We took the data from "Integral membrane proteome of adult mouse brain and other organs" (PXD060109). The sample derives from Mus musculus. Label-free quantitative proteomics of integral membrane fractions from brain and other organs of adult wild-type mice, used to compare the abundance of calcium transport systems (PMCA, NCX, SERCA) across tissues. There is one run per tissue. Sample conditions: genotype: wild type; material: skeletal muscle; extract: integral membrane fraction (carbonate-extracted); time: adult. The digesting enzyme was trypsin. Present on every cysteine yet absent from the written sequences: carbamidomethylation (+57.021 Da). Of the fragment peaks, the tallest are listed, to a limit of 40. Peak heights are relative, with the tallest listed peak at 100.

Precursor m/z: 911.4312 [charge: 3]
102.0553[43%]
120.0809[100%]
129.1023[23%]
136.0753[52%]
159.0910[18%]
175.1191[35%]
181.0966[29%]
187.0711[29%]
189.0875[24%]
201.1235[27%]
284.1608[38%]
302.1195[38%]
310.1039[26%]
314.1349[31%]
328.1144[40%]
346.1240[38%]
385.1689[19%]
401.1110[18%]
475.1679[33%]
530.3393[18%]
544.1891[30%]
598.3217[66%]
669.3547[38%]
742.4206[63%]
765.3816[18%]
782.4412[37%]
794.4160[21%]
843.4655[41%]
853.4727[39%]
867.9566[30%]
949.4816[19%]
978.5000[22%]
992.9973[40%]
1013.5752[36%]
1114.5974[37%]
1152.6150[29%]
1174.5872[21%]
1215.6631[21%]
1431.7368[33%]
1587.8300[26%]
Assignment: [Formyl]-STEECLSYFGVSETTGLTPDQVKR
ID confidence: 60%
Other candidates: S[Formyl]TEECLSYFGVSETTGLTPDQVKR 10%; ST[Formyl]EECLSYFGVSETTGLTPDQVKR 5%; none of these 25%
Positional isomers that this scan does not fully resolve.
Neutral mass: 2731.272 Da
Matched peaks (top candidate):
* 120.08 = Imm-F
* 742.42 = y6
* 136.08 = Imm-Y
* 102.06 = Imm-E
* 843.47 = y7
* 328.11 = b3-H2O
* 993.00 = y18^2
* 346.12 = b3
* 1013.58 = y9
* 175.12 = y1
* 475.17 = b4
* 1431.74 = y13
* 314.13 = internal TPD
* 867.96 = y16^2
* 201.12 = internal LS
* 1587.83 = y15
* 189.09 = a2
* 1215.66 = y11
* 794.42 = y15^2
* 949.48 = y17^2
* 530.34 = y4